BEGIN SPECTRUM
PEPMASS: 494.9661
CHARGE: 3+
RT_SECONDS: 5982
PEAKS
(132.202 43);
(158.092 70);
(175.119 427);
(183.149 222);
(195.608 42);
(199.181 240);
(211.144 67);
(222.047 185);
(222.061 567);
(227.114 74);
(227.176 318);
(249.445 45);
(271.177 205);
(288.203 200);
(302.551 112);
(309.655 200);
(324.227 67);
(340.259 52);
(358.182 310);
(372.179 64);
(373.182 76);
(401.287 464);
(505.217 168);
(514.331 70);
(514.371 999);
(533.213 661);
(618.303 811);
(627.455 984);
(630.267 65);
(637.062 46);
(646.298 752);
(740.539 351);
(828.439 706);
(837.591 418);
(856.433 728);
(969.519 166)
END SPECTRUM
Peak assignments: 158.092 (y1-NH3); 175.119 (y1); 183.149 (internal LP-CO); 199.181 (internal LI-CO); 211.144 (internal LP); 227.114 (b2-NH3); 227.176 (internal LI); 271.177 (y2-NH3); 288.203 (y2); 324.227 (internal LPL); 340.259 (internal LIL); 372.179 (b6++); 373.182 (b3); 401.287 (y3); 505.217 (a4); 514.371 (y4); 533.213 (b4); 618.303 (a5); 627.455 (y5); 646.298 (b5); 740.539 (y6); 828.439 (a7); 837.591 (y7); 856.433 (b7); 969.519 (b8)
Candidates, best first:
  SREC[+57.0215]LPLILILR, probability 0.99
Calculated monoisotopic mass: 1481.8752 Da; Intensity explained: 85%; Bond coverage: 9 of 11; Precursor neutral mass: 1481.876 Da; Stretches of unproven order: S1-E3

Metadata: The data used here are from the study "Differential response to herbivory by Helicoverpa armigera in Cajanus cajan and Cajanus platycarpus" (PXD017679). Organism(s): Cajanus cajan. The peptides come from proteins digested with trypsin. MS used: Q Exactive HF.